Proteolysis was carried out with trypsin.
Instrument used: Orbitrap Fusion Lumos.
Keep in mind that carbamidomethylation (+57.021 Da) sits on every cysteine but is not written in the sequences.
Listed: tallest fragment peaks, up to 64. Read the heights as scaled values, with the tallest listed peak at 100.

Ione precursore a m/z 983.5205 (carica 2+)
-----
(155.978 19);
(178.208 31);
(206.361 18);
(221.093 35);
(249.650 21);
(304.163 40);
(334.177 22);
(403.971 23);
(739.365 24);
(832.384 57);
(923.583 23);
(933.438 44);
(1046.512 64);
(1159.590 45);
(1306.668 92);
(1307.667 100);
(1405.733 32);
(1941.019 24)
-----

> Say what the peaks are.
221.093 → b2
304.163 → y2
334.177 → b3
832.384 → y7
933.438 → y8
1046.512 → y9
1159.590 → y10
1306.668 → y11
1307.667 → y11 13C
1405.733 → y12

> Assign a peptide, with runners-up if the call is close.
YGLINVFLITPQTSDER (prob. 99%)

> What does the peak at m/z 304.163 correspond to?
m/z 304.163 is y2: the last 2 residues (ER), charge 1+.

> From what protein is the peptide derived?
Tryptophan synthase alpha chain (trpA, A5FA76), residues 142 to 158.